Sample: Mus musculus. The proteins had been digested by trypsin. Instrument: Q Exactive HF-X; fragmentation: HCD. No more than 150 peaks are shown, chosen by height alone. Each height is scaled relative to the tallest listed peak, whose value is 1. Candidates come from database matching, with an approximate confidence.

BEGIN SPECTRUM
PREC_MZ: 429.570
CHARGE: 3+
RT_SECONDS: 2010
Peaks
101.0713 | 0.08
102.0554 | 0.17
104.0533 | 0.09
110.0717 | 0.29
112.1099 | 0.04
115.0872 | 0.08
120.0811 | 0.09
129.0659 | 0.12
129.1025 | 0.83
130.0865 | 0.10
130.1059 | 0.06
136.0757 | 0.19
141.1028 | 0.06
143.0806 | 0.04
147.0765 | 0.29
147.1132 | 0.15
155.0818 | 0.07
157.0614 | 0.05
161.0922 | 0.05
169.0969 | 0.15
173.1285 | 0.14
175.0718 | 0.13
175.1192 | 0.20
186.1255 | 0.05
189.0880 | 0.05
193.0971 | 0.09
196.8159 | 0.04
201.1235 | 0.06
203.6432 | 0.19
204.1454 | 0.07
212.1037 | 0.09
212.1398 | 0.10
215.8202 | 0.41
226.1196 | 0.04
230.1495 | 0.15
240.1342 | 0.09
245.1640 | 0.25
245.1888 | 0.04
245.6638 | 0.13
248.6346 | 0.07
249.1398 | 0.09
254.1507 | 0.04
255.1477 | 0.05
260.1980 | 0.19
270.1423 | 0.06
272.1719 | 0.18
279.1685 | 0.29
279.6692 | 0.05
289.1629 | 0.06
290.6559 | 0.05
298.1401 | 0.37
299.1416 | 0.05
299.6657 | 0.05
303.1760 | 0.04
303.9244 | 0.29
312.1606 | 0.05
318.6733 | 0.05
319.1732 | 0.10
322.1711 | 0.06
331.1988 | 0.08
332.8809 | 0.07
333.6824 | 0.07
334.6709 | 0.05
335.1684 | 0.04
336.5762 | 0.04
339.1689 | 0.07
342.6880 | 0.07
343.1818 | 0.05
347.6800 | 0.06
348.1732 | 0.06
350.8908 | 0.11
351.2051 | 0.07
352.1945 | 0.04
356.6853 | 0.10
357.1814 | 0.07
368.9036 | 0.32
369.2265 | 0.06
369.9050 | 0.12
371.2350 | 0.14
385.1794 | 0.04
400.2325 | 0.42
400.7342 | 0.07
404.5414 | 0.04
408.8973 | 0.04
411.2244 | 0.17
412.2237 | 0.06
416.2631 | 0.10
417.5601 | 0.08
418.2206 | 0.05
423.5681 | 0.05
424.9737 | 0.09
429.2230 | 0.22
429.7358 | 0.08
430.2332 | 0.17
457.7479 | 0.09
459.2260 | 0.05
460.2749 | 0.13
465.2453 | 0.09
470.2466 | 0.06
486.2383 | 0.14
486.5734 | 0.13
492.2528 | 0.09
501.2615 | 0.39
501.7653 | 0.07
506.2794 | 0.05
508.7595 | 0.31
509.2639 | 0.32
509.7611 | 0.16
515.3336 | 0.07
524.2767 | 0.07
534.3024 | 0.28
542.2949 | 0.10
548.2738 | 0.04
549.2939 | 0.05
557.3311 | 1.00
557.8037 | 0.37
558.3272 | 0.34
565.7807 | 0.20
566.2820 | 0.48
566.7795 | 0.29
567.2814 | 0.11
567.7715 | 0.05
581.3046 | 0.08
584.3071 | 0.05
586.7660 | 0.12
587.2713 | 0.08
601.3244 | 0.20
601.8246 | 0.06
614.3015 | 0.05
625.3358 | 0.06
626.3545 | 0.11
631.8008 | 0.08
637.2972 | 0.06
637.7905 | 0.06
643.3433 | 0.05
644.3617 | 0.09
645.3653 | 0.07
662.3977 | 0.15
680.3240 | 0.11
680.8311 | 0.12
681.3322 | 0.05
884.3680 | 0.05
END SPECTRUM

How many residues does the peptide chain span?
Its length is 12 residues.

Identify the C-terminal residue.
Lysine [K].

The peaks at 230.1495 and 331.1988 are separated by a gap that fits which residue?
Peak-to-peak difference 101.0493; matches threonine (T), residue mass 101.0477.

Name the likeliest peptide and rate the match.
1. TKTPNTSPAELK - firm, 99%

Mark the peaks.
{"102.0554": "immonium E", "129.1025": "y(1)-H2O", "130.0865": "y(1)-NH3", "130.1059": "y(1)-H2O M+1", "147.1132": "y(1)", "212.1398": "b(2)-H2O", "230.1495": "b(2)", "260.1980": "y(2)", "279.1685": "y(5)^2", "279.6692": "y(5)^2 M+1", "298.1401": "internal-PAE", "299.1416": "internal-PAE M+1", "322.1711": "b(6)^2", "331.1988": "b(3)", "356.6853": "b(7)-H2O^2", "357.1814": "b(7)-NH3^2", "371.2350": "y(3)-H2O", "411.2244": "b(4)-NH3", "412.2237": "b(4)-NH3 M+1", "423.5681": "precursor-H2O^3", "460.2749": "y(4)", "470.2466": "y(9)-NH3^2", "542.2949": "b(5)", "557.3311": "y(5)", "625.3358": "b(6)-H2O", "626.3545": "y(6)-H2O", "643.3433": "b(6)", "644.3617": "y(6)", "645.3653": "y(6) M+1"}